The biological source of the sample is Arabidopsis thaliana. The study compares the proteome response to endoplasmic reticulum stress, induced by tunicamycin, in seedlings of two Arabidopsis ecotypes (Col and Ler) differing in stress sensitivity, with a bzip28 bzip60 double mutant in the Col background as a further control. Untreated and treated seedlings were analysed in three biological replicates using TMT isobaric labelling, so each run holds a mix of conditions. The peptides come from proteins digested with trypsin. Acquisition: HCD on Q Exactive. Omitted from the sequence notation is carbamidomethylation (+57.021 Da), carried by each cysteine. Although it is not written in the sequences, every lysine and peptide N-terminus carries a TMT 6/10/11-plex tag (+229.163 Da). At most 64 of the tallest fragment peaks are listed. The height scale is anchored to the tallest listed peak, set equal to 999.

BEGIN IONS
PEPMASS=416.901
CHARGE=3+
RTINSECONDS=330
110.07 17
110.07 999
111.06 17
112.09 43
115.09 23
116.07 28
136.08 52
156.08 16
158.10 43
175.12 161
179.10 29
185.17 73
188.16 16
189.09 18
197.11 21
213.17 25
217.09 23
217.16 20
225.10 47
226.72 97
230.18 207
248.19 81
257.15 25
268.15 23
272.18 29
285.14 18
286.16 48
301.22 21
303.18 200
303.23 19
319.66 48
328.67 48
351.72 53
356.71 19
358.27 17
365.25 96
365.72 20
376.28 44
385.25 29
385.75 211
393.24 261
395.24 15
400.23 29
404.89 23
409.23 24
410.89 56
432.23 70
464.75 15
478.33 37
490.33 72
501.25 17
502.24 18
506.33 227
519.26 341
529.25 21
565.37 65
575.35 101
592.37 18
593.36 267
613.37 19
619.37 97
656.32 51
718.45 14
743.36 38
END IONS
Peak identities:
- y(1), 175.12
- y(2), 303.18
- y(3), 432.23
- y(4), 519.26
- y(5), 656.32
- y(5)++, 328.67
- y(6), 743.36
- b(1), 393.24
- b(2), 506.33
- b(3), 593.36
- b(4)++, 365.72
- b(5)++, 409.23
- y(1)-NH3, 158.10
- y(2)-NH3, 286.16
- y(4)-H2O, 501.25
- y(4)-NH3, 502.24
- y(5)-H2O++, 319.66
- b(3)-H2O, 575.35
- b(4)-H2O++, 356.71
- b(5)-H2O++, 400.23
- b(6)-H2O++, 464.75
- a(1), 365.25
- a(2), 478.33
- a(3), 565.37
- prec-H2O+++, 410.89
- internal SE-CO, 189.09
- internal SH-CO, 197.11
- internal SE, 217.09
- internal SH, 225.10
- imm H, 110.07
- imm R-NH3, 112.09
- imm Y, 136.08
- cleaved tag, 230.18
Peptide: YLSHSEQR - 90%
Modified residues: only the fixed ones | Calculated mass: 1247.6461 Da | Organism: Arabidopsis thaliana | Order not fixed by the main ion series: none